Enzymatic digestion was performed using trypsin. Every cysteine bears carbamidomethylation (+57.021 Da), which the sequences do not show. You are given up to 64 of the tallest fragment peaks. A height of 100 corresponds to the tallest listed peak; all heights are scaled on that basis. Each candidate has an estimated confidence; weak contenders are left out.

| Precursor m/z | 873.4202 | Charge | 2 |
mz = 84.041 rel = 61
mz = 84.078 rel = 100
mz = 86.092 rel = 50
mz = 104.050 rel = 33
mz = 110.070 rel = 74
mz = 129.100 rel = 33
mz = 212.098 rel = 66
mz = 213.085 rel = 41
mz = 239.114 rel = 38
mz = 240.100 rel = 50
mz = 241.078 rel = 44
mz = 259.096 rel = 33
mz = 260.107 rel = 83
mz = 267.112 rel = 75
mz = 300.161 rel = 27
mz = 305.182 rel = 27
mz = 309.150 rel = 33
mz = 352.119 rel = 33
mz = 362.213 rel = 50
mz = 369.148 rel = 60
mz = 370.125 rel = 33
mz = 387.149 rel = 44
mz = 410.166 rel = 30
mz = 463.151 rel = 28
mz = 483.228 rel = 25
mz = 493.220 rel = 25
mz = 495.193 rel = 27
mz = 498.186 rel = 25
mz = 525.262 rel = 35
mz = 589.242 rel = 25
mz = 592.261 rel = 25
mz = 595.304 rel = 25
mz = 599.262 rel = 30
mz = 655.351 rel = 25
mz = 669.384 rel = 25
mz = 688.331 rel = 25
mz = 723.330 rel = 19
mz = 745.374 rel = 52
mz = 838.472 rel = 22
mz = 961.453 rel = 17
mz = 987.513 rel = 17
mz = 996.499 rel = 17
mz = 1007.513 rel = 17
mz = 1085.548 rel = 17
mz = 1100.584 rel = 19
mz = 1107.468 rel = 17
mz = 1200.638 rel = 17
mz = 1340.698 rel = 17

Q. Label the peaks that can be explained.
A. 305.182 y3 +ASK, 362.213 y4 +G, 525.262 y5 +Y, 688.331 y6 +Y, 745.374 y7 +G, 987.513 y9 +IE, 1100.584 y10 +I, 260.107 b2 +MQ, 1340.698 y12-H2O, 104.050 immonium M

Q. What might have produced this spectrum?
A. MQQEEIIEGYYGASK (confidence 99%)

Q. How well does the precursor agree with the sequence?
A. Calculated m/z 873.4062 implies an error of +16.1 ppm.

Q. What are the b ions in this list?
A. b2.

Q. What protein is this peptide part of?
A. Fumarate reductase cytochrome b subunit (frdC, O06912, Helicobacter pylori), residues 1 to 15.